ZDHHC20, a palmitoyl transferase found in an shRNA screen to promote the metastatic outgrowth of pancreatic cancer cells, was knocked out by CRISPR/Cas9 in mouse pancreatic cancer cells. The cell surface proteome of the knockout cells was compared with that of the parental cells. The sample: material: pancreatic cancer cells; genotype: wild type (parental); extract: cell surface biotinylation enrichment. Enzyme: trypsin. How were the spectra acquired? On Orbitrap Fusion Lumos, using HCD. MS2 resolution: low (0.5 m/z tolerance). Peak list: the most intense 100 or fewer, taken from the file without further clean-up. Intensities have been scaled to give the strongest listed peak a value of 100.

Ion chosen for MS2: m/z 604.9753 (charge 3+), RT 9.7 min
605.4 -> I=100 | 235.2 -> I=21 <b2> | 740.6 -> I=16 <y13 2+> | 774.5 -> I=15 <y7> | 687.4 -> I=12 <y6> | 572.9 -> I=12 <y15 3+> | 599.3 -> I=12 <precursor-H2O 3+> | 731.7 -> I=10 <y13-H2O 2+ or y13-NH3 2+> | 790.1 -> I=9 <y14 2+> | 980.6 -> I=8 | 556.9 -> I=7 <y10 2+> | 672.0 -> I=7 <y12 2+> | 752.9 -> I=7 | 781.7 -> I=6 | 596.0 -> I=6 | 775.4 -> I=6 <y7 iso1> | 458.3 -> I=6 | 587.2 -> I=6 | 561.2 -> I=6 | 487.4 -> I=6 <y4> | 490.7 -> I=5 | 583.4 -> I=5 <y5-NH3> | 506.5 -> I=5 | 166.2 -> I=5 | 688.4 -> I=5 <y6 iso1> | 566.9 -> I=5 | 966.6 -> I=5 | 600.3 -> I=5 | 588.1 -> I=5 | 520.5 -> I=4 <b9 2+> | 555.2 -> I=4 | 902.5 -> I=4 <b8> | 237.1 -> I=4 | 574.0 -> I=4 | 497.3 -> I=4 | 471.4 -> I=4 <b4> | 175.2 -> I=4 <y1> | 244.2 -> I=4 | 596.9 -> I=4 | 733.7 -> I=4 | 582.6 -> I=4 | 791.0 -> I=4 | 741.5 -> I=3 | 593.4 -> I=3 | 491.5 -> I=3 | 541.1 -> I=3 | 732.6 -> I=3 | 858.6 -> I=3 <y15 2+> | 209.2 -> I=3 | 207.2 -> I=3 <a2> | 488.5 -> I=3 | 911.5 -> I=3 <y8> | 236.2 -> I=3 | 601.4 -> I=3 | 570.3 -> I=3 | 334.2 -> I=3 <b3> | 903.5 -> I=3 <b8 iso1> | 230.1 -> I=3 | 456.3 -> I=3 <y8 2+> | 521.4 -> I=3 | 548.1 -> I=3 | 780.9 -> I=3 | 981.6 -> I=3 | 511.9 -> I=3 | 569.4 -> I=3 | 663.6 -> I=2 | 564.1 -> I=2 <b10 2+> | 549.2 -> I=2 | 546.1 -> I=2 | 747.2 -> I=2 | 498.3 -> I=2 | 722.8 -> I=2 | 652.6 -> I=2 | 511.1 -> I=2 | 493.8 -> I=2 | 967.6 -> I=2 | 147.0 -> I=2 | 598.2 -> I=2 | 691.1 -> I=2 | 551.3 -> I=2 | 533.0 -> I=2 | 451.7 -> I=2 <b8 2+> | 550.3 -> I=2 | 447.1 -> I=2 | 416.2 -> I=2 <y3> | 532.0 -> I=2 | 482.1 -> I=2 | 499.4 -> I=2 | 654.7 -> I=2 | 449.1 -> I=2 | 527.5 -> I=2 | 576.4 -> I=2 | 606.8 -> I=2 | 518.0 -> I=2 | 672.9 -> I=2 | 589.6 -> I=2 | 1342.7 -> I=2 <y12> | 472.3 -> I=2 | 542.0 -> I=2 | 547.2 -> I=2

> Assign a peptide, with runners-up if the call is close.
1. PHVHTESNHSSIAIQR [secure]

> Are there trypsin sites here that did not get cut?
None present.

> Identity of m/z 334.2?
You are looking at b3 at m/z 334.2, which corresponds to the first 3 residues (PHV), charge 1+.

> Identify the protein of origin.
Afadin (Afdn, Q9QZQ1), residues 1256 to 1271.

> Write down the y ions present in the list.
y1, y3, y4, y6, y7, y8, y10, y12, y13, y14 and y15.